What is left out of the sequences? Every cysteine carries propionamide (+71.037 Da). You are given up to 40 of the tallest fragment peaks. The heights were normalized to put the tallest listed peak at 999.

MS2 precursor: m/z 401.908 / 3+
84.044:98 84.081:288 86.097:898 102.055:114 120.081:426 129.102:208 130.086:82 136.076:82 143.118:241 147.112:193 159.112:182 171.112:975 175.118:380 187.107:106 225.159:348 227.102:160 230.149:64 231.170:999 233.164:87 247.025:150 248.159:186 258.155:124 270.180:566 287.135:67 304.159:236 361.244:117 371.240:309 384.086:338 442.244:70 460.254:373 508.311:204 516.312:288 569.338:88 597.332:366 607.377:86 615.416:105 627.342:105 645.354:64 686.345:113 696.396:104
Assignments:
| m/z | ion |
|---|---|
| 84.044 | immonium E-H2O |
| 84.081 | immonium K-NH3 |
| 86.097 | immonium L/I |
| 102.055 | immonium E |
| 120.081 | immonium F |
| 129.102 | y1-H2O+ |
| 130.086 | y1-NH3+ |
| 147.112 | y1+ |
| 230.149 | y2-H2O+ |
| 248.159 | y2+ |
| 258.155 | b2+ |
| 361.244 | y3+ |
| 371.240 | b3+ |
| 508.311 | y4+ |
| 569.338 | a5+ |
| 597.332 | b5+ |
| 607.377 | y5+ |
| 696.396 | b6+ |
ID: TRIPEVFLTK
Confidence: 0.99
Not ruled out: none close
Modified residues: none
Calculated mass: 1202.7023 Da
Backbone bonds with an ion: 7 of 9
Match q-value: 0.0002
Stretches of unproven order: T1-R2, P4-E5

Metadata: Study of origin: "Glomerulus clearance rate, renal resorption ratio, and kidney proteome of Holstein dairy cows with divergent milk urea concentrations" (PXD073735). In terms of species, the sample is from Bos taurus. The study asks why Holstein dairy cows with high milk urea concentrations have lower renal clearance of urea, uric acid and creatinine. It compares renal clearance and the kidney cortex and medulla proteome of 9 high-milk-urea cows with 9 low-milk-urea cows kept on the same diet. Conditions of this sample: strain: German Holstein; material: kidney cortex and medulla; medium: total mixed ration, 15% crude protein. Proteins were cut into peptides with trypsin. The experiment used Q Exactive HF as its mass spectrometer.